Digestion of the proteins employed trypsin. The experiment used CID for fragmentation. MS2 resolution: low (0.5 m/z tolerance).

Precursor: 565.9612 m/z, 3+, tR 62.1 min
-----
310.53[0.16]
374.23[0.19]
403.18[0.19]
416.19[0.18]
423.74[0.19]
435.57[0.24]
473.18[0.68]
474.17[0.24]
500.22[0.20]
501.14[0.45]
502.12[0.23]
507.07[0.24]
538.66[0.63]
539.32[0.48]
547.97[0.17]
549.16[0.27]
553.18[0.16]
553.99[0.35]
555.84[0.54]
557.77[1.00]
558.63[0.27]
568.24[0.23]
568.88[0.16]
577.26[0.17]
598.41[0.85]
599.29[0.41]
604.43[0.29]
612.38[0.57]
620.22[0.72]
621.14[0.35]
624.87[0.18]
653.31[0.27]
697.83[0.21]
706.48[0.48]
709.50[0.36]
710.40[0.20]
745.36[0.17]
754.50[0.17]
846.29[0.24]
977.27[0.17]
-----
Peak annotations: 598.41 -> y10++, 620.22 -> y5, 473.18 -> y4, 538.66 -> b10++, 612.38 -> b11++, 501.14 -> b5, 621.14 -> y5 isotope, 653.31 -> y11-H2O++, 474.17 -> y4 isotope, 697.83 -> b13++, 416.19 -> y3, 977.27 -> b9, 745.36 -> y13-H2O++, 754.50 -> y13++
Candidate: STALQPYSEVFGLQR, confident, 99%
PTMs: none
Molecular formula: C76H118N20O24
Calculated monoisotopic mass: 1694.8628 Da
Bond coverage: 7 of 14